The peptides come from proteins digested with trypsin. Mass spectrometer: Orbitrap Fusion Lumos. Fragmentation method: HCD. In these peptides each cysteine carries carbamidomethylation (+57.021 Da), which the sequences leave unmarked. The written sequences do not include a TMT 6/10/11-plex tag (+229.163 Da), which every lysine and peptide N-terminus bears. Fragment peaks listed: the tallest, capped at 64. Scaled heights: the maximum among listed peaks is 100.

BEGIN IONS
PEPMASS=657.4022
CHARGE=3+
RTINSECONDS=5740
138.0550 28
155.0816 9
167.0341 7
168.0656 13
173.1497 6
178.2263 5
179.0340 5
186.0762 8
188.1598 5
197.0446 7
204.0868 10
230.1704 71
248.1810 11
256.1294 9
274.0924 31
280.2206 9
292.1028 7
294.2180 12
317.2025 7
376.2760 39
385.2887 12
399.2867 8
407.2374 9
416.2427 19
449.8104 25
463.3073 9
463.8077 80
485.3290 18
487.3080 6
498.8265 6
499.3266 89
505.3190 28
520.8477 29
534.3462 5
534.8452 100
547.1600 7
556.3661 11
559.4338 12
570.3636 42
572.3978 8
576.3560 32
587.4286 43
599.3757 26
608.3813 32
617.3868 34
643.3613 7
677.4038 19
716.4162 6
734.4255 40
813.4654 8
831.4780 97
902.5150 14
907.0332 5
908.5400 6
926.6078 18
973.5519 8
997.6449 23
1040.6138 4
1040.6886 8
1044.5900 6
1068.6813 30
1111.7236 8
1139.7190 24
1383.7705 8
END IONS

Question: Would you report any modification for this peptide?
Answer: The answer is no.

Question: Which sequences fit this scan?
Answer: KPLEAAAPGTAEK (prob. 0.99)

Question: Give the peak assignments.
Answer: 376.28 y1; 505.32 y2; 576.36 y3; 677.40 y4; 734.43 y5; 831.48 y6; 416.24 y6++; 902.52 y7; 973.55 y8; 1044.59 y9; 1383.77 y12; 587.43 b1; 294.22 b1++; 399.29 b3++; 926.61 b4; 463.81 b4++; 997.64 b5; 499.33 b5++; 1068.68 b6; 534.85 b6++; 1139.72 b7; 570.36 b7++; 487.31 y2-H2O; 716.42 y5-H2O; 813.47 y6-H2O; 407.24 y6-H2O++; 559.43 a1; 1040.69 a6; 1111.72 a7; 155.08 PG internal; 256.13 PGT internal; 230.17 cleaved tag